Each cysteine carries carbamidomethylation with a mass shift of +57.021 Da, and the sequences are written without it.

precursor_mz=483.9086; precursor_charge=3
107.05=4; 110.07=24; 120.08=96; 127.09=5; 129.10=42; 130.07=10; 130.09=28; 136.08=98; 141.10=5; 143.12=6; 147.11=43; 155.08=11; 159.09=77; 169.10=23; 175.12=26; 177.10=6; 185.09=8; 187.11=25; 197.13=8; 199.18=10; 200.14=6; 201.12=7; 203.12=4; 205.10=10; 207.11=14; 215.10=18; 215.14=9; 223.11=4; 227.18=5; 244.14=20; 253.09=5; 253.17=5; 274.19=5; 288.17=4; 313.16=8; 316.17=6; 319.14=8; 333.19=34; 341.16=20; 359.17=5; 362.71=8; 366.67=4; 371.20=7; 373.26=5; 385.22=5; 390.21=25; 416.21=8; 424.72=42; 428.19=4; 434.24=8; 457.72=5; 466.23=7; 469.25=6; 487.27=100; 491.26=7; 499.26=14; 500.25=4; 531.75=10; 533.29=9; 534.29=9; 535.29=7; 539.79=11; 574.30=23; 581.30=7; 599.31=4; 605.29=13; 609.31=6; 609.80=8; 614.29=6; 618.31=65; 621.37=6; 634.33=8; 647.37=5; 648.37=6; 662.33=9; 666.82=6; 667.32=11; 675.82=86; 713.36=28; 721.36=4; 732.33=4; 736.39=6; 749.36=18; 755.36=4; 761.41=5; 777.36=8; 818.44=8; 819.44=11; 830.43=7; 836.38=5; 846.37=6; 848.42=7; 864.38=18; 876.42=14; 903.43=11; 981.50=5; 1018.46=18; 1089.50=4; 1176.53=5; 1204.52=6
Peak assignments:
- y4, 487.27
- imm. Y, 136.08
- y11^2, 675.82
- imm. W, 159.09
- y10^2, 618.31
- y1, 147.11
- y1-H2O, 129.10
- y2, 333.19
- b6, 713.36
- y1-NH3, 130.09
- a2, 187.11
- y3, 390.21
- y5, 574.30
- y4^2, 244.14
- internal-PGW, 341.16
- b2, 215.10
- internal-LRDN, 499.26
- b7, 876.42
- y11-NH3^2, 667.32
- internal-PG, 155.08
- internal-SP, 185.09
- y10-NH3^2, 609.80
- a7, 848.42
- b5-H2O, 581.30
- y10-H2O^2, 609.31
- y2-NH3, 316.17
- y11-H2O^2, 666.82
- y4-H2O, 469.25
- internal-DLR, 385.22
- internal-PG-CO, 127.09
- internal-SPGW, 428.19
- b5, 599.31
Matches:
- VDLRDNYSPGWK: 0.99
PTMs: none
Monoisotopic mass: 1448.7048 Da
Cleavages seen: 9 of 11
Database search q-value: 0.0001
Species: Mus musculus

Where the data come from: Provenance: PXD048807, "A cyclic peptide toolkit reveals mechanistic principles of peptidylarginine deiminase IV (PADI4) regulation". The sample under study is from Mus musculus. Streptavidin pull-down with biotinylated peptides, short SDS-PAGE run, in-gel reduction/alkylation and trypsin digestion; nanoLC C18 60 min gradient, Q Exactive Plus DDA top20; Proteome Discoverer label-free quantification. Sample details: strain: E14 mouse embryonic stem cells; material: cell lysate; genotype: stable expression of human PADI4; extract: cyclic peptide pull-down. Protease for the digest: trypsin. Precursors were fragmented using HCD.